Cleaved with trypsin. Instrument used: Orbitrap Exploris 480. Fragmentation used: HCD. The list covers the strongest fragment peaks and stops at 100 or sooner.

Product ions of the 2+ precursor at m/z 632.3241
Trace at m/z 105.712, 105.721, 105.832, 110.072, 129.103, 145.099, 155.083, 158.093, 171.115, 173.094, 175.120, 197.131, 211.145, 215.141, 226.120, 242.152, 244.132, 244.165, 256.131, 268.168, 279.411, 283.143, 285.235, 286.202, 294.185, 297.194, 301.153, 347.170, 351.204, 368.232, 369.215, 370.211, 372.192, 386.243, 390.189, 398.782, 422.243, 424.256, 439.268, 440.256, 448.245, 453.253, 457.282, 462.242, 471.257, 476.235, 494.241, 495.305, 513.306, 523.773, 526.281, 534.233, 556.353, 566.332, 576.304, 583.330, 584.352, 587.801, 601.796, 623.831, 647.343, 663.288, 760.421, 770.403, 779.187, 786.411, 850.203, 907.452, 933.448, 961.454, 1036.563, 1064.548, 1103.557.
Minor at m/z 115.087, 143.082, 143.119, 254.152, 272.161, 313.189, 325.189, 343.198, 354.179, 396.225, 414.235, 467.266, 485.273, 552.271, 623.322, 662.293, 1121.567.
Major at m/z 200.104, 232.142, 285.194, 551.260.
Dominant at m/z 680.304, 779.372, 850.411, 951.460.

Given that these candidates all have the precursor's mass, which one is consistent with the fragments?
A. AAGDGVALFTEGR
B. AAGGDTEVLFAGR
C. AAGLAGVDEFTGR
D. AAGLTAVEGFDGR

Which one? D, AAGLTAVEGFDGR. b and y ions with a match: 6 for A, 8 for B, 9 for C and 19 for D.

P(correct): 0.99
Annotated peaks: 175.120 is y1 | 232.142 is y2 | 347.170 is y3 | 494.241 is y4 | 551.260 is y5 | 680.304 is y6 | 779.372 is y7 | 390.189 is y7²⁺ | 850.411 is y8 | 951.460 is y9 | 476.235 is y9²⁺ | 1064.548 is y10 | 1121.567 is y11 | 143.082 is b2 | 200.104 is b3 | 313.189 is b4 | 414.235 is b5 | 485.273 is b6 | 770.403 is b9 | 158.093 is y1-NH3 | 534.233 is y5-NH3 | 662.293 is y6-H2O | 933.448 is y9-H2O | 523.773 is y10-H2O²⁺ | 1103.557 is y11-H2O | 587.801 is y12-H2O²⁺ | 396.225 is b5-H2O | 467.266 is b6-H2O | 566.332 is b7-H2O | 115.087 is a2 | 285.194 is a4 | 386.243 is a5 | 457.282 is a6 | 623.322 is p-H2O²⁺ | 143.119 is GL-CO internal | 145.099 is TA-CO internal | 155.083 is TA-H2O internal | 171.115 is GL internal | 173.094 is TA internal | 197.131 is LT-H2O internal | 215.141 is LT internal | 242.152 is AGL internal | 254.152 is GLT-H2O internal | 272.161 is GLT internal | 343.198 is AGLT internal
Apparently also in the isolation window: RTATGEIGHLPYDKLIIATGSSPK (4+, m/z 632.10): 244.165 is y2 | 576.304 is y6 | 647.343 is y7 | 760.421 is y8 | 786.411 is b8 | 1036.563 is b10